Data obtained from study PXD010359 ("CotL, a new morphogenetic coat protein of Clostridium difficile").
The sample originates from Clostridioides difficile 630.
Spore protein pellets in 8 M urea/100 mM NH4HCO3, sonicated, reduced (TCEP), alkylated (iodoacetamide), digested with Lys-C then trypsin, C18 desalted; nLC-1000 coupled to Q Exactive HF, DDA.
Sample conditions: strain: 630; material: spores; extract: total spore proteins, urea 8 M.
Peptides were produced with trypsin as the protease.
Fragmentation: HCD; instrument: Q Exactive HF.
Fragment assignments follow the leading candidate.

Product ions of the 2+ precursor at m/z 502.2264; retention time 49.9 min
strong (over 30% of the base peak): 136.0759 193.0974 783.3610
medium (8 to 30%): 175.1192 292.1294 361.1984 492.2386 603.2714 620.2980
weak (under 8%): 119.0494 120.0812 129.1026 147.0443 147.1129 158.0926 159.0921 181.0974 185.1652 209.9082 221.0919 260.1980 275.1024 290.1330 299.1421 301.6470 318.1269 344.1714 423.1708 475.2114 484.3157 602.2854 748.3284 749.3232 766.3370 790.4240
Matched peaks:
175.12,y(1) +R
361.20,y(2) +W
492.24,y(3) +M
620.30,y(4) +Q
783.36,y(5) +Y
221.09,b(2) +GY
158.09,y(1)-NH3
344.17,y(2)-NH3
475.21,y(3)-NH3
602.29,y(4)-H2O
603.27,y(4)-NH3
766.34,y(5)-NH3
193.10,a(2)
290.13,MW-CO internal
292.13,YQ internal
318.13,MW internal
423.17,YQM internal
136.08,imm. Y
159.09,imm. W
Assignment: GYYQMWR [99%]
Modifications: none
Chemical formula: C47H62N12O11S
Theoretical neutral mass: 1002.4382 Da
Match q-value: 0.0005
Source protein: Stage V sporulation protein D (Sporulation-specific penicillin-binding protein) (spoVD, Q182Z0)
Taxon: Clostridioides difficile
Observed mass: 1002.438 Da